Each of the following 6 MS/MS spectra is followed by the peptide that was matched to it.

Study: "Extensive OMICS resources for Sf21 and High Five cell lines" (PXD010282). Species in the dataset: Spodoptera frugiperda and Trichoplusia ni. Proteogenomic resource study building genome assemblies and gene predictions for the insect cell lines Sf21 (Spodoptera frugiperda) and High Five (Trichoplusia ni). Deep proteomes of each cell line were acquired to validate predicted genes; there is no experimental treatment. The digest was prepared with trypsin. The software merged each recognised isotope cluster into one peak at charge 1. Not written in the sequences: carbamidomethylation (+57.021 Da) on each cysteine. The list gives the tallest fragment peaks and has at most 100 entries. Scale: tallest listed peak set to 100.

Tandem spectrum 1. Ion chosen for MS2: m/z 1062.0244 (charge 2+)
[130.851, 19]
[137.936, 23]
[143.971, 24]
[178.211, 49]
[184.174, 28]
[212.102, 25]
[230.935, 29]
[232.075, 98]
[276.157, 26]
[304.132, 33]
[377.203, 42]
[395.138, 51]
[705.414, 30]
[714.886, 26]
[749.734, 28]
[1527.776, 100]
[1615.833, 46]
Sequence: ACYLSPNPLKEETLETEK at M+1
Est. probability: 90%
Chemical formula: C92H148N22O33S; Calculated monoisotopic mass: 2121.0300 Da; Protein's organism: Trichoplusia ni
Fragment assignments: y2 276.16, y3 377.20, y13 1527.78, b2 232.08, b3 395.14, int. PN 212.10

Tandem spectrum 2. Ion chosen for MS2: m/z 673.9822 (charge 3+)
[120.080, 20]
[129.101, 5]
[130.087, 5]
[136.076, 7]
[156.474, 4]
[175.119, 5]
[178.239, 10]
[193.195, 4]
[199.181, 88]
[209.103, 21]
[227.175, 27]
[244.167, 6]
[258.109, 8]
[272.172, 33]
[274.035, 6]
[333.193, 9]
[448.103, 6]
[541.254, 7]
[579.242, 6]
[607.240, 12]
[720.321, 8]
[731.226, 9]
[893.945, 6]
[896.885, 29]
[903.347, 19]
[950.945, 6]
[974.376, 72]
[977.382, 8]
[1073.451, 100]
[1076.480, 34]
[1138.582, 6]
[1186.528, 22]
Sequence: LIFSENEIVASCDHCPK at M+1
Est. probability: 90%
Chemical formula: C86H135N23O29S2; Calculated monoisotopic mass: 2017.9237 Da; Protein's organism: Trichoplusia ni
Fragment assignments: y2 244.17, y4 541.25, y7 903.35, y8 974.38, y9 1073.45, y10 1186.53, y15(2+) 896.89, b2 227.18, y1-H2O 129.10, y1-NH3 130.09, a2 199.18, imm F 120.08

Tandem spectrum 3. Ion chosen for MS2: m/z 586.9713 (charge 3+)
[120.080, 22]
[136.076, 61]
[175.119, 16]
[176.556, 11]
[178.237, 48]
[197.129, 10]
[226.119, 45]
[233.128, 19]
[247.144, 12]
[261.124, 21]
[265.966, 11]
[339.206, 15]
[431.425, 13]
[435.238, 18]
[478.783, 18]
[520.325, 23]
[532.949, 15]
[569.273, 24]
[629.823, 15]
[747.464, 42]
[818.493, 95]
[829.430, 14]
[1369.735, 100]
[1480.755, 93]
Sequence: YPQLADDHANIVFVR at M+1
Est. probability: 90%
Chemical formula: C80H120N22O23; Calculated monoisotopic mass: 1756.8897 Da; Protein's organism: Trichoplusia ni
Fragment assignments: y1 175.12, y4 520.33, y6 747.46, y7 818.49, y12 1369.74, b2 261.12, y13-NH3 1480.76, a2 233.13, int. PQ 226.12, int. VF 247.14, int. PQL 339.21, imm F 120.08, imm Y 136.08

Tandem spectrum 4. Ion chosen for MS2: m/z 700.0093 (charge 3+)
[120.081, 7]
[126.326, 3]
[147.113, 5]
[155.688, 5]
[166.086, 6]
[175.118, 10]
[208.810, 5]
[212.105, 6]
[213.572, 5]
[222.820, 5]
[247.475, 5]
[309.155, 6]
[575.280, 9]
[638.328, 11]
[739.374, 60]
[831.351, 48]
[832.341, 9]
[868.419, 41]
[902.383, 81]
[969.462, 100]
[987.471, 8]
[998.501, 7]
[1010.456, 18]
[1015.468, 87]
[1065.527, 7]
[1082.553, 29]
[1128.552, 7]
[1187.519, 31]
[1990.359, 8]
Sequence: ERETEADALLTETQTAYR at M+1
Est. probability: 90%
Chemical formula: C87H141N25O35; Calculated monoisotopic mass: 2096.0022 Da
Fragment assignments: y1 175.12, y5 638.33, y6 739.37, y7 868.42, y8 969.46, y9 1082.55, b7 831.35, b8 902.38, b9 1015.47, b10 1128.55, y9-NH3 1065.53, a9 987.47

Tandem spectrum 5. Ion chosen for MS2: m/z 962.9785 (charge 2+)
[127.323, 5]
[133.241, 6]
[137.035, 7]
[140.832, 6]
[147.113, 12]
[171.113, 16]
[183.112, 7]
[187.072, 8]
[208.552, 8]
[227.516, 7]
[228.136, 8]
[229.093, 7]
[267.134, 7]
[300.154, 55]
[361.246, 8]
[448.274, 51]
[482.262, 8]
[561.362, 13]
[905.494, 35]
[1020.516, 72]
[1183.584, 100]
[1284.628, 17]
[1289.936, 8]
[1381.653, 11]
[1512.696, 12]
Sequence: LGELNNTYN[+0.9840]NETISTLK
Est. probability: 95%
Chemical formula: C82H133N21O32; Calculated monoisotopic mass: 1923.9426 Da; Error: -0.1 ppm; Protein's organism: Trichoplusia ni
Fragment assignments: y1 147.11, y3 361.25, y4 448.27, y5 561.36, y8 905.49, y9 1020.52, y10 1183.58, y11 1284.63, y13 1512.70, b2 171.11, b3 300.15, y12-NH3 1381.65, int. GE 187.07, int. LN 228.14, int. NN 229.09

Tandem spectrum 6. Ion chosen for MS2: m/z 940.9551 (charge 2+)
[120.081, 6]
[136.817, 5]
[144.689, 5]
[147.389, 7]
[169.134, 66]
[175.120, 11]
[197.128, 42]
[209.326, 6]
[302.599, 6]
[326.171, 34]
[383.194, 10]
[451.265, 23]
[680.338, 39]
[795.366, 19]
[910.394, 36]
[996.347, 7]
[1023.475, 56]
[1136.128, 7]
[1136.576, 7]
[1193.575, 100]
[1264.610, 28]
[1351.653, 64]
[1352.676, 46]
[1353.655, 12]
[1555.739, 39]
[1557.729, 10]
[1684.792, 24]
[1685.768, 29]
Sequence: PVEGFSAGLIDDNDIYR
Est. probability: 99%
Chemical formula: C83H125N21O29; Calculated monoisotopic mass: 1879.8952 Da; Error: +0.2 ppm; Peptide ends: one end was not made by the enzyme
Fragment assignments: y1 175.12, y3 451.27, y5 680.34, y6 795.37, y7 910.39, y8 1023.48, y9 1136.58, y10 1193.58, y11 1264.61, y12 1351.65, y14 1555.74, y15 1684.79, b2 197.13, b3 326.17, b4 383.19, a2 169.13, imm F 120.08